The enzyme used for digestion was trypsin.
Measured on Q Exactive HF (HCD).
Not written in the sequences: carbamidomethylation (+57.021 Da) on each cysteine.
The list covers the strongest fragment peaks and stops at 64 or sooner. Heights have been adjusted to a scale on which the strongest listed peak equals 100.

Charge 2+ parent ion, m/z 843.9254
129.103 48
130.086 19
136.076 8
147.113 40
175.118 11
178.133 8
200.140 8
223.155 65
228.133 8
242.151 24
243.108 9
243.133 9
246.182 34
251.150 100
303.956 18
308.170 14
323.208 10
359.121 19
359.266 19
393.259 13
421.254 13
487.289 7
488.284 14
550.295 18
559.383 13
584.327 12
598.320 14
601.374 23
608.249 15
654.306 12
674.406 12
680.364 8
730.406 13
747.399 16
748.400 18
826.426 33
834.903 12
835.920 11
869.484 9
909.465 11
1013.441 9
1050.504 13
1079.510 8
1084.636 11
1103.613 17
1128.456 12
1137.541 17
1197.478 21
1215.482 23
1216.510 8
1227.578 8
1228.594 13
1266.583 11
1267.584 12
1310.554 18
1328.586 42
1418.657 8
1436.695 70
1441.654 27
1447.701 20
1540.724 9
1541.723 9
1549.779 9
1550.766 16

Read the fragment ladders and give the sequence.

The neutral mass calculated from the precursor m/z 843.9254 and charge 2+ is 1685.836 Da.

y ions: C-terminus first, starting mass water plus a proton (19.018):
y1 147.113: +128.095 = K
y2 246.182: +99.069 = V
y3 359.266: +113.084 = L/I
y5 559.383: +200.117 = a gap consistent with L/I + S, or T + V
y6 674.406: +115.023 = D
y 1050.504: +376.098 = an unresolved gap
y 1137.541: +87.037 = S
y 1266.583: +129.042 = E
y 1436.695: +170.112 = a gap consistent with A + V, or G + L/I
y 1549.779: +113.084 = L/I
Subtract the last y ion from the whole peptide (MH+): 137.06 = H

b-ion ladder, read starting at the N-terminus, from a single proton (1.007):
b2 251.150: +250.143 = a gap consistent with H + L/I
b3 308.170: +57.020 = G
b4 421.254: +113.084 = L/I
b5 550.295: +129.041 = E
b 1013.441: +463.146 = an unresolved gap
b 1128.456: +115.015 = D
b 1215.482: +87.026 = S
b 1328.586: +113.104 = L/I
b 1441.654: +113.068 = L/I
b 1540.724: +99.070 = V
From: last b ion; to: whole peptide (MH+ - H2O); difference: 128.11 = K

Putting the steps together: HLGLES[376.098 Da]DSLLVK. This is not a full sequence. Any L could be I.

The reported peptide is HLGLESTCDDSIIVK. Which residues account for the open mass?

TC[Carbamidomethyl]D accounts for the 376.098 gap (calc. 376.105).
Calculated mass 1685.829 Da; observed 1685.836 Da.

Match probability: 0.99
Assignments: {"y1+": 147.113, "y2+": 246.182, "y3+": 359.266, "y5+": 559.383, "y6+": 674.406, "y9+": 1050.504, "y10+": 1137.541, "y11+": 1266.583, "y13+": 1436.695, "y14+": 1549.779, "b2+": 251.150, "b3+": 308.170, "b4+": 421.254, "b5+": 550.295, "b9+": 1013.441, "b10+": 1128.456, "b11+": 1215.482, "b11++": 608.249, "b12+": 1328.586, "b13+": 1441.654, "b14+": 1540.724, "y1-H2O+": 129.103, "y1-NH3+": 130.086, "y13-H2O+": 1418.657, "b11-H2O+": 1197.478, "b12-H2O+": 1310.554, "a2+": 223.155, "a4+": 393.259, "precursor-H2O++": 834.903, "internal LE": 243.133, "y11+ iso1": 1267.584, "b14+ iso1": 1541.723}